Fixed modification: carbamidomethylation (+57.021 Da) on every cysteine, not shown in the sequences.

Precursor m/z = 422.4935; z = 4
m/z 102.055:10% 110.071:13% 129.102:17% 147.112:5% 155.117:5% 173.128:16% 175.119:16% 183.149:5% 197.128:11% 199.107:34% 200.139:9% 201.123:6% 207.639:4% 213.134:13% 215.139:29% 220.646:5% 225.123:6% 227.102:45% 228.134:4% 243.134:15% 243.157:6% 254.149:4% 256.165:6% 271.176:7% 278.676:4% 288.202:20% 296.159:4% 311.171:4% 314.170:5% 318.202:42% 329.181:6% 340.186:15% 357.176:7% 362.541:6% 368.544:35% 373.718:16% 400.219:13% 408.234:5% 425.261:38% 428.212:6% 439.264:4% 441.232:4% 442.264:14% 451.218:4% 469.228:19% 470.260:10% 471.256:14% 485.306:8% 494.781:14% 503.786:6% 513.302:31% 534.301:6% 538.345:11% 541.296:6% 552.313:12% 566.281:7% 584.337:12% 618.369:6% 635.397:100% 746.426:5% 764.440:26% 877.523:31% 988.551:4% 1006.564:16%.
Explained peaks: 102.055 = Imm-E, 110.071 = Imm-H, 175.119 = y1+, 199.107 = internal PE-CO, 200.139 = b2+, 213.134 = y3++, 215.139 = internal EI-CO, 225.123 = internal EI-H2O, 227.102 = internal PE, 243.134 = internal EI, 256.165 = internal IAA, 271.176 = y2-NH3+, 288.202 = y2+, 296.159 = internal EIA-H2O, 311.171 = b3-H2O+, 314.170 = internal EIA, 318.202 = y5++, 329.181 = b3+, 340.186 = internal PEL, 368.544 = y9+++, 373.718 = y6-H2O++, 408.234 = y3-NH3+, 425.261 = y3+, 439.264 = y7++, 442.264 = b4+, 469.228 = internal PELE, 485.306 = a5+, 494.781 = y8-H2O++, 503.786 = y8++, 513.302 = b5+, 538.345 = y4+, 552.313 = y9++, 566.281 = internal PELEP, 584.337 = b6+, 618.369 = y5-NH3+, 635.397 = y5+, 746.426 = y6-H2O+, 764.440 = y6+, 877.523 = y7+, 988.551 = y8-H2O+, 1006.564 = y8+
Candidate peptides:
  AKEIAAPELEPLHLR 0.99
Modified residues: none
Elemental formula: C76H127N21O22
Calculated mass: 1685.9465 Da
Matched intensity: 81%
Bond coverage: 13 of 14
Taxon: Homo sapiens
Neutral mass: 1685.945 Da
Stretches of unproven order: A1-K2

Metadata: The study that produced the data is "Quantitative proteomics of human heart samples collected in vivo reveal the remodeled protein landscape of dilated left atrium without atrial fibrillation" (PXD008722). The sample under study is from Homo sapiens. The sample: material: right atrium biopsy; clinical group: mitral valve regurgitation; fraction: 12. Peptides were produced with trypsin as the protease. The fragmentation method was HCD, and the measurements were made on Q Exactive.